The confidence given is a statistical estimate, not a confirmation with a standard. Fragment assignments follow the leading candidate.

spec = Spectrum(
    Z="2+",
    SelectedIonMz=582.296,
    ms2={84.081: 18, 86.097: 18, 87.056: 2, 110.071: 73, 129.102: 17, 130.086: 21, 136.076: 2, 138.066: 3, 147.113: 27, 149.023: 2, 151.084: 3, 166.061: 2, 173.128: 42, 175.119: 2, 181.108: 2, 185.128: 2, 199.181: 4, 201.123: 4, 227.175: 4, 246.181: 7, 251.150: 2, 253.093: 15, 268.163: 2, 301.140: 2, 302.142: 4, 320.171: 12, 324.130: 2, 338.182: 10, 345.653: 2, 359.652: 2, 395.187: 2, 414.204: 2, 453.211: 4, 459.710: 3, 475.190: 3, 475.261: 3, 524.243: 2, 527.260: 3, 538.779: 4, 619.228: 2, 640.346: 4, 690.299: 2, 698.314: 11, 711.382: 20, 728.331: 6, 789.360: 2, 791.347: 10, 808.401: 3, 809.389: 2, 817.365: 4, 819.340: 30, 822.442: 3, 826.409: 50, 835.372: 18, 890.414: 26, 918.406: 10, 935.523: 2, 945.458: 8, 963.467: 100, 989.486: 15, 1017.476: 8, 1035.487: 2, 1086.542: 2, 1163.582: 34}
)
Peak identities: no assignments
Best match: not identified
Observed mass: 1162.577 Da

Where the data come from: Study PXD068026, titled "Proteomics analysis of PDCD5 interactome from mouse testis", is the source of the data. In terms of species, the sample is from Mus musculus. Sample conditions: material: testis; genotype: wild type; extract: PDCD5 immunoprecipitate. Digest: trypsin. Acquisition instrument: Q Exactive Plus. Fragment m/z values are singly charged equivalents where a charge could be assigned, and as recorded otherwise.